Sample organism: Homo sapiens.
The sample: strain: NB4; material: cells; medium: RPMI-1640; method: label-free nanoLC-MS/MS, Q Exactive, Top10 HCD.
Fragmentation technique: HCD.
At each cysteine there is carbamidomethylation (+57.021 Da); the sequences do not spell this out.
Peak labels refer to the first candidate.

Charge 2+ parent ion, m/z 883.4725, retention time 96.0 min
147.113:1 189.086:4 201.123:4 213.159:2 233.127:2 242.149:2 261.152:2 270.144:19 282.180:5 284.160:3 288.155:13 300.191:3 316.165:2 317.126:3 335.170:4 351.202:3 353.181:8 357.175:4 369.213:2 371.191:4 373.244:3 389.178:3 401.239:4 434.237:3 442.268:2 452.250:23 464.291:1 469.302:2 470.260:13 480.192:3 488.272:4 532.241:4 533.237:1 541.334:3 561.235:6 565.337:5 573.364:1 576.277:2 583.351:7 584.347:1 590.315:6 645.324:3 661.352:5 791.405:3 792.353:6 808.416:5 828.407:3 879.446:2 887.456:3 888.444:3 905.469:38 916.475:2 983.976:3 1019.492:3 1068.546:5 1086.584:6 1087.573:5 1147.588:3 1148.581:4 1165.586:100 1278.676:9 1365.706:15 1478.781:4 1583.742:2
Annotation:
* 1165.59 = y10+
* 905.47 = y8+
* 270.14 = b3-H2O+
* 1365.71 = y12+
* 288.16 = b3+
* 470.26 = b5-H2O+
* 1278.68 = y11+
* 583.35 = b6-H2O+
* 590.32 = y5+
* 661.35 = y6+
* 1087.57 = b10-H2O+
* 808.42 = y7+
* 1068.55 = y9+
* 282.18 = int SVL-H2O
* 488.27 = b5+
* 1478.78 = y13+
* 201.12 = int LS
* 357.18 = int EIN
* 532.24 = int PFASE
* 189.09 = b2+
* 401.24 = b4+
* 645.32 = int PFASEI
* 1147.59 = y10-H2O+
* 888.44 = y8-NH3+
* 300.19 = int SVL
* 887.46 = y8-H2O+
* 373.24 = a4+
* 261.15 = y2+
* 213.16 = int VL
* 316.17 = int PFA
* 576.28 = int PYPFA
* 147.11 = y1+
Best candidate: TSVLSLPYPFASEINK
How sure: very strong, 99%
Modified residues: none
Calculated monoisotopic mass: 1764.9298 Da
Error: +0.4 ppm
Protein match: Large ribosomal subunit protein uL1m (MRPL1, Q9BYD6)
Location: 141-156
Protein's organism: Homo sapiens
Observed mass: 1764.930 Da